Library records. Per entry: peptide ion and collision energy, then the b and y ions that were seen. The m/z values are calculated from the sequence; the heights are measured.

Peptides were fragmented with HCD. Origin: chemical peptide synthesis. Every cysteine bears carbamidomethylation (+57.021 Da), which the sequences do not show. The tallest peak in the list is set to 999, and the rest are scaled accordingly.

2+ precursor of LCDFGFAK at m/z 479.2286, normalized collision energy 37
147.113   603 y1+; 218.150   996 y2+; 274.122   168 b2+; 365.218   422 y3+; 389.149   146 b3+; 422.240   774 y4+; 422.687   36 y7++; 536.217   36 b4+; 569.308   999 y5+; 684.335   771 y6+;
844.366   674 y7+

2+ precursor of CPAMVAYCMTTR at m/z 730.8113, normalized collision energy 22
329.128   387 b3+; 460.168   231 b4+; 559.237   543 b5+; 630.274   159 b6+; 650.796   232 y11++; 668.285   204 y5+; 831.349   519 y6+; 902.386   999 y7+; 1001.454   897 y8+; 1132.495   166 y9+;
1203.532   218 y10+

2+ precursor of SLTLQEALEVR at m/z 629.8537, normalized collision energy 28
175.119   104 y1+; 201.123   319 b2+; 274.187   193 y2+; 294.179   7 y5++; 302.171   406 b3+; 403.230   205 y3+; 415.255   54 b4+; 422.730   102 y7++; 479.272   59 y8++; 516.314   188 y4+;
529.796   75 y9++; 543.314   24 b5+; 586.338   4 y10++; 587.351   375 y5+; 672.356   30 b6+; 716.394   679 y6+; 743.393   18 b7+; 844.452   999 y7+; 856.477   10 b8+; 957.536   377 y8+;
985.520   7 b9+; 1058.584   440 y9+

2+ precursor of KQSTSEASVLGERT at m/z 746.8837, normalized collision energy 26
257.161   220 b2+; 276.167   87 y2+; 344.193   102 b3+; 445.241   72 b4+; 462.231   286 y4+; 575.315   334 y5+; 661.315   138 b6+; 682.836   200 y13++; 687.355   182 b13++; 732.352   89 b7+;
761.415   260 y7+; 832.452   402 y8+; 918.453   73 b9+; 961.495   154 y9+; 1031.537   101 b10+; 1048.527   323 y10+; 1149.575   292 y11+; 1236.607   999 y12+; 1364.665   273 y13+

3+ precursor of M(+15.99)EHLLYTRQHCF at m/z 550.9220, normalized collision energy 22
166.086   74 y1+; 277.085   198 b2+; 326.117   636 y2+; 414.144   90 b3+; 463.176   22 y3+; 506.227   91 y7++; 527.228   84 b4+; 530.766   57 b8++; 562.769   194 y8++; 594.795   117 b9++;
619.311   349 y9++; 640.312   81 b5+; 663.325   999 b10++; 687.840   748 y10++; 743.340   197 b11++; 752.362   430 y11++; 1011.447   23 y7+

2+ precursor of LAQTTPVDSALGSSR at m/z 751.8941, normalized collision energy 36
175.119   70 y1+; 185.128   116 b2+; 262.151   23 y2+; 313.187   99 b3+; 349.183   13 y3+; 406.204   80 y4+; 414.235   10 b4+; 494.757   34 y10++; 515.282   12 b5+; 519.289   53 y5+;
545.280   9 y11++; 590.326   37 y6+; 677.358   363 y7+; 695.352   9 y14++; 792.385   160 y8+; 891.453   59 y9+; 913.463   9 b9+; 988.506   999 y10+; 1089.553   132 y11+; 1190.601   161 y12+;
1318.660   15 y13+

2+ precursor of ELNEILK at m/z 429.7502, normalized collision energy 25
147.113   790 y1+; 243.134   80 b2+; 260.197   799 y2+; 308.687   95 y5++; 357.177   151 b3+; 365.229   46 y6++; 373.281   462 y3+; 486.219   18 b4+; 502.324   350 y4+; 616.366   999 y5+;
729.451   65 y6+

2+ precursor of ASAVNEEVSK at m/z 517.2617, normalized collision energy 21
147.113   66 y1+; 159.076   381 b2+; 230.114   145 b3+; 234.145   185 y2+; 329.182   311 b4+; 333.213   55 y3+; 402.709   56 y7++; 438.227   435 y8++; 443.225   42 b5+; 462.256   89 y4+;
481.743   311 y9++; 572.267   21 b6+; 591.298   135 y5+; 701.310   27 b7+; 705.341   999 y6+; 800.378   59 b8+; 804.410   480 y7+; 875.447   535 y8+; 887.411   20 b9+; 962.479   65 y9+

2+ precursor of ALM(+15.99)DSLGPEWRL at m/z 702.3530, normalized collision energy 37
132.102   54 y1+; 185.128   238 b2+; 288.203   73 y2+; 332.164   40 b3+; 474.282   313 y3+; 534.223   51 b5+; 603.325   29 y4+; 700.378   327 y5+; 757.399   999 y6+; 870.483   391 y7+;
957.515   436 y8+; 1072.542   417 y9+; 1219.578   59 y10+